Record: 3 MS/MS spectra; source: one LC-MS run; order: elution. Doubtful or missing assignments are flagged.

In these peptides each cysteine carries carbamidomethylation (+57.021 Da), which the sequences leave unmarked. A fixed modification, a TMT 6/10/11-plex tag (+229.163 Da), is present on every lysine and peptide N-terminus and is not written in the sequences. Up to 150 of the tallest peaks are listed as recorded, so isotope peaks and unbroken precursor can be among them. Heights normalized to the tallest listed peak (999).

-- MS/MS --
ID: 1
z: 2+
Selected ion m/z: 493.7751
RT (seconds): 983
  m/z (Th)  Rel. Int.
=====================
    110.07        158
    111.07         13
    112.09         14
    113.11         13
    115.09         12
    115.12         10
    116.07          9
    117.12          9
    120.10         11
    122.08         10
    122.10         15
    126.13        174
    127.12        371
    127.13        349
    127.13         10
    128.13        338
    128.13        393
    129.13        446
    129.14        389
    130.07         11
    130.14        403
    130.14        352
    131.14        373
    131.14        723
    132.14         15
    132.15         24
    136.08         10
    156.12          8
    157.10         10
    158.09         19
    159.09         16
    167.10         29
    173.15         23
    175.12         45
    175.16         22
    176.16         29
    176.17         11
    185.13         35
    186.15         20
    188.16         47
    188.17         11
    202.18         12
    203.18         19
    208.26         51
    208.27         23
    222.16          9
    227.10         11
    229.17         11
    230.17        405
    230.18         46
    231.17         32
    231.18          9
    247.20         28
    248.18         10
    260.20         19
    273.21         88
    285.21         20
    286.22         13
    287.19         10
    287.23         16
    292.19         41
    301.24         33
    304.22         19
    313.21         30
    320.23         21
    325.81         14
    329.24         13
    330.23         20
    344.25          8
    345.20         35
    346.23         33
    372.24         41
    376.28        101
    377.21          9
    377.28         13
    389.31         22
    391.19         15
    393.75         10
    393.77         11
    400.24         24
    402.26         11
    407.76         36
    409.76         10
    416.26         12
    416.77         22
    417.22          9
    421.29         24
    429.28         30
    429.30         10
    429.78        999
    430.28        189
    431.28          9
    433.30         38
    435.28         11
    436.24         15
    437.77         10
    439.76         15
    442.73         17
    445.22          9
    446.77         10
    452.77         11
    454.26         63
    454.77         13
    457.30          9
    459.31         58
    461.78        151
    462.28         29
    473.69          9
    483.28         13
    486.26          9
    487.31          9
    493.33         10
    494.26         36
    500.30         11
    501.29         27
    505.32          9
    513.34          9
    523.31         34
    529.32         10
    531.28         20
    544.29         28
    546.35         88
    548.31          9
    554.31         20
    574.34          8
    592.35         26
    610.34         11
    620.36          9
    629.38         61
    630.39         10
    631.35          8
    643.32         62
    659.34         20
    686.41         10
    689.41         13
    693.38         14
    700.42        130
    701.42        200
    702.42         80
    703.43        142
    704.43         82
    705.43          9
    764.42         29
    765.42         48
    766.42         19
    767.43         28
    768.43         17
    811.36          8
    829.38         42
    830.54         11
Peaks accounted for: nothing assigned
Proposed peptide: unknown
Observed mass: 985.536 Da

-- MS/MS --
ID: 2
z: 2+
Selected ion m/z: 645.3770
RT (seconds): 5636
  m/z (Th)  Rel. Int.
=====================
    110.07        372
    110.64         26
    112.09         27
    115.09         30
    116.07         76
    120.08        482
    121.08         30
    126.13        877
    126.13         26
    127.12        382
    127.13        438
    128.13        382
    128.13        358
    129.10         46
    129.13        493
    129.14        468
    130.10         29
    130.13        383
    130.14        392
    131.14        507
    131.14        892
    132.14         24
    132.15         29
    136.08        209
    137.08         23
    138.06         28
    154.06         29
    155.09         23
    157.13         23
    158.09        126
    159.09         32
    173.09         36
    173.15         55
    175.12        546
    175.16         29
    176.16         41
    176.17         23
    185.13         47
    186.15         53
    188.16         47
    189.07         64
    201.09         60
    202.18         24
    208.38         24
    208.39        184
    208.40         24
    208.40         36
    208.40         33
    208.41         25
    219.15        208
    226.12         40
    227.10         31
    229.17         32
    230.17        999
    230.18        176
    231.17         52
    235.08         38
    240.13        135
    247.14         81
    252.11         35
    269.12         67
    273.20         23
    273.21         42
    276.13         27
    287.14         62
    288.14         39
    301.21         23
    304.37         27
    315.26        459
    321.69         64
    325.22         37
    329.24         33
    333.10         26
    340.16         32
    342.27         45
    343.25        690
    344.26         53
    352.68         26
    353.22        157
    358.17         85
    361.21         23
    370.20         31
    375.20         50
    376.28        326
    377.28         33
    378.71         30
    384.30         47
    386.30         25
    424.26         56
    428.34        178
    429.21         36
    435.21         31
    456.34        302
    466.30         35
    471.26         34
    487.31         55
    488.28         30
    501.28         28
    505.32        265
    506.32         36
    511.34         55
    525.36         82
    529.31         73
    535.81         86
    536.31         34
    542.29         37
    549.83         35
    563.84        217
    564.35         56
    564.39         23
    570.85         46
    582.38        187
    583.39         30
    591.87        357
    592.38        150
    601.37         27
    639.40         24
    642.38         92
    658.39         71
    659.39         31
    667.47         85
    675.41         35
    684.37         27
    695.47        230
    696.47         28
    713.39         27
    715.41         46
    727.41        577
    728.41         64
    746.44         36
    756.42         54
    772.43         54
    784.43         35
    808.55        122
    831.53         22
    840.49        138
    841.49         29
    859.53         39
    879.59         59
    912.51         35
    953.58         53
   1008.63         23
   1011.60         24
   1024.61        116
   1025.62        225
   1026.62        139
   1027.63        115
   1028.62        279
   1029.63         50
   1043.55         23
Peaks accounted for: nothing assigned
Proposed peptide: unassigned
Observed mass: 1288.739 Da

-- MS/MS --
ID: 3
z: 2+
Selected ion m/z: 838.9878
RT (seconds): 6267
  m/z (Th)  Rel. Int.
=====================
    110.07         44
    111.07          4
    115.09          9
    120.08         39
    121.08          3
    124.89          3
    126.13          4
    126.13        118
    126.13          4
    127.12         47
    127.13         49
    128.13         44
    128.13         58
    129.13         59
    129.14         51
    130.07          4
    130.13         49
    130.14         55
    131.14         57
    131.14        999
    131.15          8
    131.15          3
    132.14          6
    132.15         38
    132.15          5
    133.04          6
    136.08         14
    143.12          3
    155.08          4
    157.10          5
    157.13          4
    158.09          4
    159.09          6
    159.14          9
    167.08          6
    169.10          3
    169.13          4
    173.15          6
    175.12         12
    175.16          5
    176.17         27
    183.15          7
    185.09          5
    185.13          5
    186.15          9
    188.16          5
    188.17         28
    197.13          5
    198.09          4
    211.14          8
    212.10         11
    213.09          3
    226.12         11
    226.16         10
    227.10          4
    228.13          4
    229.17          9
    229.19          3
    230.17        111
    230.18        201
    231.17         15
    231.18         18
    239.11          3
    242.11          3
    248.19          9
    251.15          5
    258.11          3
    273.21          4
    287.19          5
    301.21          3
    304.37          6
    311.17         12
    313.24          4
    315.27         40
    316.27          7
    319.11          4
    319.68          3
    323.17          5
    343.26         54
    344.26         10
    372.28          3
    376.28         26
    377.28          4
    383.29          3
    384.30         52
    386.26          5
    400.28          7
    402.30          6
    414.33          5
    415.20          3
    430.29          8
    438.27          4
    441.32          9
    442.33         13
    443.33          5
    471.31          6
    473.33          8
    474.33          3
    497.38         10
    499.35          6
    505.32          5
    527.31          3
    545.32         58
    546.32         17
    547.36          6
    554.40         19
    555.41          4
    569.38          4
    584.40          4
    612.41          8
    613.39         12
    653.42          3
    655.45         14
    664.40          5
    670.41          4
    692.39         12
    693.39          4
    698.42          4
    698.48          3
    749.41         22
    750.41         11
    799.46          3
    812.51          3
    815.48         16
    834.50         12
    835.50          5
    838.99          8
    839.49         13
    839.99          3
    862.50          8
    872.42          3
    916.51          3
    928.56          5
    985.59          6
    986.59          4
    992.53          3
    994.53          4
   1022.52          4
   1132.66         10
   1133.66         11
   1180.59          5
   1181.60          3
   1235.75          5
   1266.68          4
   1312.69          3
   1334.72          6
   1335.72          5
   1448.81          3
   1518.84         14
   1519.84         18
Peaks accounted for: nothing assigned
Proposed peptide: not identified
Observed mass: 1675.961 Da

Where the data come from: The analysed material came from Homo sapiens. The sample: run type: fraction series; material: cells; fraction: 7. Proteolytic enzyme: trypsin. Instrument: Q Exactive HF, HCD.